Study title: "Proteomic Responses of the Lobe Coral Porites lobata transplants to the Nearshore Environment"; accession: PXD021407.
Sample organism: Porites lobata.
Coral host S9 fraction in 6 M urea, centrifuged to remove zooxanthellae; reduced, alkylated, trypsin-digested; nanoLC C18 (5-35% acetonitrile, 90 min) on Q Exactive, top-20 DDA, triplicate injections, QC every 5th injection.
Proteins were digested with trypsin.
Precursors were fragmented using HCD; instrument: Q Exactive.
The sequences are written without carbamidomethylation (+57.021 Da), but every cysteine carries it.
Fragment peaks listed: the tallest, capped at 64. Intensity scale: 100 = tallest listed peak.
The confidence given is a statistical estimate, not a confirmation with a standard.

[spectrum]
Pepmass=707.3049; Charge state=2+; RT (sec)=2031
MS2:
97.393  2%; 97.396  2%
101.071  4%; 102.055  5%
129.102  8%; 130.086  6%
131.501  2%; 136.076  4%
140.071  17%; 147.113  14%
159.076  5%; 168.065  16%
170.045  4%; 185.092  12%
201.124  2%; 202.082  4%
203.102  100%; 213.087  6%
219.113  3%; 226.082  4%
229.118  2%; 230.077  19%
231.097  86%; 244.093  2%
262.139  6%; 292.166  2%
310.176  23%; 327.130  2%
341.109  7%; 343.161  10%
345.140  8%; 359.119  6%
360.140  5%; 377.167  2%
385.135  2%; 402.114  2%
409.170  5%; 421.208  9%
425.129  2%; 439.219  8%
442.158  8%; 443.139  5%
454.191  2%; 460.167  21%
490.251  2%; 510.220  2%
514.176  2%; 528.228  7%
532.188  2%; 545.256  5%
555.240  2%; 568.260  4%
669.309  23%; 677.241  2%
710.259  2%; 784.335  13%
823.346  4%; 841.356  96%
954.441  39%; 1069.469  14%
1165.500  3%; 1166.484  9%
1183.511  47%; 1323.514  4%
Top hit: TENDLGDTEEYK
ID confidence: secure, 99%
Modified residues: none
Elemental formula: C58H88N14O27
Error: +0.6 ppm
Intensity explained: 84%
Cleavages seen: 10 of 11
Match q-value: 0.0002
Protein's organism: Porites lobata
Precursor neutral mass: 1412.595 Da
Peak labels: y1 (147.113) | y2 (310.176) | y3 (439.219) | y4 (568.260) | y5 (669.309) | y6 (784.335) | y7 (841.356) | y8 (954.441) | y9 (1069.469) | y10 (1183.511) | b2 (231.097) | b3 (345.140) | b4 (460.167) | y1-H2O (129.102) | y1-NH3 (130.086) | y2-H2O (292.166) | y3-H2O (421.208) | y7-H2O (823.346) | y10-H2O (1165.500) | y10-NH3 (1166.484) | b2-H2O (213.087) | b3-H2O (327.130) | b4-H2O (442.158) | b4-NH3 (443.139) | b5-H2O (555.240) | a2 (203.102) | int DL-CO (201.124) | int ND-CO (202.082) | int EN-H2O (226.082) | int DL (229.118) | int ND (230.077) | int EN (244.093) | int END-H2O (341.109) | int NDL (343.161) | int END (359.119) | int TEE (360.140) | imm(E) (102.055) | imm(Y) (136.076)